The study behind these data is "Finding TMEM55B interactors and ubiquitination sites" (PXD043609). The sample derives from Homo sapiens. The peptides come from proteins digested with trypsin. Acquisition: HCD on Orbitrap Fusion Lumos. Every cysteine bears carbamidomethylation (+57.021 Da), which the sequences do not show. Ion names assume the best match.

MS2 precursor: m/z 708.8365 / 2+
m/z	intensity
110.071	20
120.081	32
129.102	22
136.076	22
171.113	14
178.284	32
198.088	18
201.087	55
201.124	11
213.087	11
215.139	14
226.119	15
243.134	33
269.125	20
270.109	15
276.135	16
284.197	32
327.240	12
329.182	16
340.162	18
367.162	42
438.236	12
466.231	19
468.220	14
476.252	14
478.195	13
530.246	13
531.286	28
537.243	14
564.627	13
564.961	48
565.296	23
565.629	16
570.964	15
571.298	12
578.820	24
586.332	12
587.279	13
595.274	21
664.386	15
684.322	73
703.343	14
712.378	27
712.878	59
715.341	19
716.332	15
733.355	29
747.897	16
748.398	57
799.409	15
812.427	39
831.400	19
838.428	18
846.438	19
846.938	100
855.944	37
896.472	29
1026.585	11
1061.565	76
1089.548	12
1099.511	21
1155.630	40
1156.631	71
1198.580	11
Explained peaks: 530.246: y5, 684.322: y7 +PG, 329.182: b3 +QSL, 476.252: b4 +F, 733.355: b6 +QE, 1099.511: b10, 1198.580: b11 +V, 201.087: y2-H2O, 198.088: b2-H2O, 587.279: b5-NH3, 715.341: b6-H2O, 716.332: b6-NH3, 270.109: internal GPD, 367.162: internal PGPD, 466.231: internal PGPDV, 595.274: internal PGPDVE, 120.081: immonium F
Interpretation: QSLFQEPGPDVEA 0.99
Mods: none | Chemical formula: C62H93N15O23 | Intensity explained: 26% | Bonds covered: 6 of 12 | From protein: Differentially expressed in FDCP 8 homolog (DEF8, Q6ZN54) | Residues: 500-512 | Taxon: Homo sapiens